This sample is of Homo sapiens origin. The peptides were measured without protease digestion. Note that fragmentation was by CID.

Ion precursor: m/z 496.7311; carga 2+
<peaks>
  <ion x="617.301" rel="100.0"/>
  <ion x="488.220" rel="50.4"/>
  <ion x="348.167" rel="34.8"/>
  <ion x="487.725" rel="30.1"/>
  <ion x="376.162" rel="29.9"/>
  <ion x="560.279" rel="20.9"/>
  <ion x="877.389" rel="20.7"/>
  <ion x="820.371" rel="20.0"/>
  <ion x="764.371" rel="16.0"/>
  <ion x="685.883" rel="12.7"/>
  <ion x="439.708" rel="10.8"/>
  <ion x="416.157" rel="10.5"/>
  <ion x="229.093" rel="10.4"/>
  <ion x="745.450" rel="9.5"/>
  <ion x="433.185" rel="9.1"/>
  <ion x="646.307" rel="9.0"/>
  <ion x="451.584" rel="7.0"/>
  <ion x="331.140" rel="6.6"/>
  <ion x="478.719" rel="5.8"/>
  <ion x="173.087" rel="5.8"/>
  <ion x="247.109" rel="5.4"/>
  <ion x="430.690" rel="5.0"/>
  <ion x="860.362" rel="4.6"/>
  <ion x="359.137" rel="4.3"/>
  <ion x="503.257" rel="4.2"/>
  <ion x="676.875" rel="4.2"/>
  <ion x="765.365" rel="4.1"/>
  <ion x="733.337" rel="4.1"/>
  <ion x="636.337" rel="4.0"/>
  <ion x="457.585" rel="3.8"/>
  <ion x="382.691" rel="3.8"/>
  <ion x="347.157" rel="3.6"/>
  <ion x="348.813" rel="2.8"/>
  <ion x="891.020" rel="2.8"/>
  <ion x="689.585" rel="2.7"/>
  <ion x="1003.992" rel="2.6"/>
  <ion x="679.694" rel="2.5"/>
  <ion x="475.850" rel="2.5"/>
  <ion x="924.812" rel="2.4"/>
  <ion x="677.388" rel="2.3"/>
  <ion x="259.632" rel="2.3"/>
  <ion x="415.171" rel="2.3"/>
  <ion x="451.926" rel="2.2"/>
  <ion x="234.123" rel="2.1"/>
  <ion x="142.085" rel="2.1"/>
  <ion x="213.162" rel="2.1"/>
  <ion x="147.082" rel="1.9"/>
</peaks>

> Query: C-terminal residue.
The residue is proline (P).

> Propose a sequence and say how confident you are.
1) GGNFGGRSSGP - confident

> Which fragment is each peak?
347.157 → y4
503.257 → y5
560.279 → y6
617.301 → y7
764.371 → y8
382.691 → y8++
439.708 → y9++
229.093 → b3
376.162 → b4
433.185 → b5
646.307 → b7
733.337 → b8
820.371 → b9
877.389 → b10
359.137 → b4-NH3
415.171 → b5-H2O
416.157 → b5-NH3
860.362 → b10-NH3
430.690 → b10-NH3++
348.167 → a4
487.725 → p-H2O++
488.220 → p-NH3++